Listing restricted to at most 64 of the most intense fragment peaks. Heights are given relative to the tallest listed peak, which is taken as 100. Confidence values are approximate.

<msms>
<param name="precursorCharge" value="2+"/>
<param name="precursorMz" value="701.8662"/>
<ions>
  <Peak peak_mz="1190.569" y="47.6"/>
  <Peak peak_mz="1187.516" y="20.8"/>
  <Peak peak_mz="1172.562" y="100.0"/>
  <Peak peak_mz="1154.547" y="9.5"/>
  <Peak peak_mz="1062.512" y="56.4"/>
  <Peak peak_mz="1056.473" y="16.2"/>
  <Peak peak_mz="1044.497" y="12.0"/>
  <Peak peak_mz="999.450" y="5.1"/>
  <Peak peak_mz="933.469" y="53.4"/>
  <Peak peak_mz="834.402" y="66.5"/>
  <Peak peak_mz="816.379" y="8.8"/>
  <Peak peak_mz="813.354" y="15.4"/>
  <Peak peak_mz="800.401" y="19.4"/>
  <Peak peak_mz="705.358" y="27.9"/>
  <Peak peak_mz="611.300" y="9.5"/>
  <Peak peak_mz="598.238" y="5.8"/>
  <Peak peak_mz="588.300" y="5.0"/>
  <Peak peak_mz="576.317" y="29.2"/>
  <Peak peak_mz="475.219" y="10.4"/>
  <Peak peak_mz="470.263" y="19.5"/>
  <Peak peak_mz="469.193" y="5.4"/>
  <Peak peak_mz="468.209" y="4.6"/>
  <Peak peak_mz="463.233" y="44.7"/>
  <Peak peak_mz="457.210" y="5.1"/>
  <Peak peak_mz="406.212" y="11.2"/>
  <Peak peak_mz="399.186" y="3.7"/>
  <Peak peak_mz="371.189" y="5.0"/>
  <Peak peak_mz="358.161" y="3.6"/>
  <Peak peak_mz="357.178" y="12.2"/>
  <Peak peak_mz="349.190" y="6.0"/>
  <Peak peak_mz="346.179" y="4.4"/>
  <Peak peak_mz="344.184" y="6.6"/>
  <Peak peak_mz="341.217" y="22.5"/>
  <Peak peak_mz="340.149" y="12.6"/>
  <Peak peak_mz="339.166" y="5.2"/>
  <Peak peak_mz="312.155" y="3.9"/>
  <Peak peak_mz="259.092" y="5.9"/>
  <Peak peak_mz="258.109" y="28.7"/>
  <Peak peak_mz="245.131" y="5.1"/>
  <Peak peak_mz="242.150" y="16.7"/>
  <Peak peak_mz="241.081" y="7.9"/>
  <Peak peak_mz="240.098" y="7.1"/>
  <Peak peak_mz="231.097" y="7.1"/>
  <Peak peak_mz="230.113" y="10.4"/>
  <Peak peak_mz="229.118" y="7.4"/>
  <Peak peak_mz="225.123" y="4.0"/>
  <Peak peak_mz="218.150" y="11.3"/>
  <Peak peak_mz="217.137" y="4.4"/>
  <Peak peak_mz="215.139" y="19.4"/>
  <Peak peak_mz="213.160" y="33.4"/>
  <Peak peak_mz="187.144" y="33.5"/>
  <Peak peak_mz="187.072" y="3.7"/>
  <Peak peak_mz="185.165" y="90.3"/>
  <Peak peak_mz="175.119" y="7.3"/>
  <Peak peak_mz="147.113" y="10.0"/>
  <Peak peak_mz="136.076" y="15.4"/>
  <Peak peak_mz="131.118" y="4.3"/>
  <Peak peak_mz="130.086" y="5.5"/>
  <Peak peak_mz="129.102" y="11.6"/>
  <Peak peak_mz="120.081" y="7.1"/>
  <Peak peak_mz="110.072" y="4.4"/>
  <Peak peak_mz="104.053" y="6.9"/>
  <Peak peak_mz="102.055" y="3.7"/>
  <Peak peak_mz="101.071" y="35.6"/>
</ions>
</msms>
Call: VIQEVEELGGMAK
Chance of being right: 99%
Modifications: none | Mass error: +0.3 ppm | Precursor neutral mass: 1401.718 Da
Interpreted peaks: 101.07 Q immonium; 102.06 E immonium; 104.05 M immonium; 129.10 y1-H2O; 130.09 y1-NH3; 147.11 y1; 185.17 a2; 213.16 b2; 218.15 y2; 229.12 internal-EV; 230.11 internal-QE-CO; 231.10 internal-EE-CO; 240.10 internal-QE-H2O; 241.08 internal-EE-H2O; 242.15 internal-IQ; 258.11 internal-QE; 259.09 internal-EE; 339.17 internal-QEV-H2O; 340.15 internal-EVE-H2O; 341.22 b3; 349.19 y3; 357.18 internal-QEV; 358.16 internal-EVE; 371.19 internal-IQE; 406.21 y4; 463.23 y5; 470.26 b4; 576.32 y6; 705.36 y7; 834.40 y8; 933.47 y9; 1044.50 y10-H2O; 1062.51 y10; 1172.56 y11-H2O; 1190.57 y11

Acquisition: The material is from Nematostella vectensis. enzyme=trypsin. Source instrument: Q Exactive. Charge deconvolution was applied to those fragments whose charge was readable.